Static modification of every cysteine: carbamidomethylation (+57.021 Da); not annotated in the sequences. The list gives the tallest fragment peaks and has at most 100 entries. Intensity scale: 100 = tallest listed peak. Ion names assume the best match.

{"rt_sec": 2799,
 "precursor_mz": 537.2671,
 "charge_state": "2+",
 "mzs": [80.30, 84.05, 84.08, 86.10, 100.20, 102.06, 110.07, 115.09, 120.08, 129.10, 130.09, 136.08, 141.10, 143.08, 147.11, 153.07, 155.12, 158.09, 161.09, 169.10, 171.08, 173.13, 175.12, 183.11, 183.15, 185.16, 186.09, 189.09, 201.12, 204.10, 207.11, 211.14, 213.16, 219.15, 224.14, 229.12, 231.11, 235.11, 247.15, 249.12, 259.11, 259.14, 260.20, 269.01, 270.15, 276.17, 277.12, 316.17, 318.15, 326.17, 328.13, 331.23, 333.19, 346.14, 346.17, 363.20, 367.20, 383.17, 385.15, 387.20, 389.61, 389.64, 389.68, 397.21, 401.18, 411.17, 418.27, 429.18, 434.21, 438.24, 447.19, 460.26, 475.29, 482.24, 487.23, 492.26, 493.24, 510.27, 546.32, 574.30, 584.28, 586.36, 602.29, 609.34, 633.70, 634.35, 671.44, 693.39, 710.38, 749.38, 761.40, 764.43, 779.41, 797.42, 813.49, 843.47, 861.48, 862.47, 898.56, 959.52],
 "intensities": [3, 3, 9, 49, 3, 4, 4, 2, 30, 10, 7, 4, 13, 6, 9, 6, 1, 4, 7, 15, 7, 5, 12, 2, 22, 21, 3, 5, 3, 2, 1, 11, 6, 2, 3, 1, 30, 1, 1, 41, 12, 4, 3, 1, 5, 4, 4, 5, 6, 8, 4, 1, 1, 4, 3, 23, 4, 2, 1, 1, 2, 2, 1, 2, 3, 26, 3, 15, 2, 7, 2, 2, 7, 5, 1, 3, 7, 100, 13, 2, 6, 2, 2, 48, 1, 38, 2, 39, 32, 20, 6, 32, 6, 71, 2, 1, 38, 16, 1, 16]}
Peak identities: 84.05: immonium E-H2O; 102.06: a1; 120.08: immonium F; 158.09: y1-NH3; 175.12: y1; 249.12: a2; 259.11: b2-H2O; 259.14: y2-NH3; 276.17: y2; 277.12: b2; 346.14: b3-H2O; 346.17: y3-NH3; 363.20: y3; 447.19: b4-H2O; 492.26: y4-H2O; 493.24: y4-NH3; 510.27: y4; 609.34: y5; 710.38: y6; 779.41: y7-H2O; 797.42: y7
Possible sequences:
#1 EFSTVFSTR | 99%
Modified residues: none
Cleavages seen: 7 of 8
Measured neutral mass: 1072.520 Da
Stretches of unproven order: E1-F2
Apparently also in the isolation window: IVPAFAGSALK/2 at m/z 537.32, with 147.11: y1; 213.16: b2; 260.20: y2; 331.23: y3; 418.27: y4; 475.29: y5; 546.32: y6; 693.39: y7; 764.43: y8; 861.48: y9

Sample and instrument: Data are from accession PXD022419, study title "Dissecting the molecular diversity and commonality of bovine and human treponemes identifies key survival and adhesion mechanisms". Conditions of this sample: organism: Treponema phagedenis; material: cell pellet. Digestion was done with trypsin. The instrument was Q Exactive.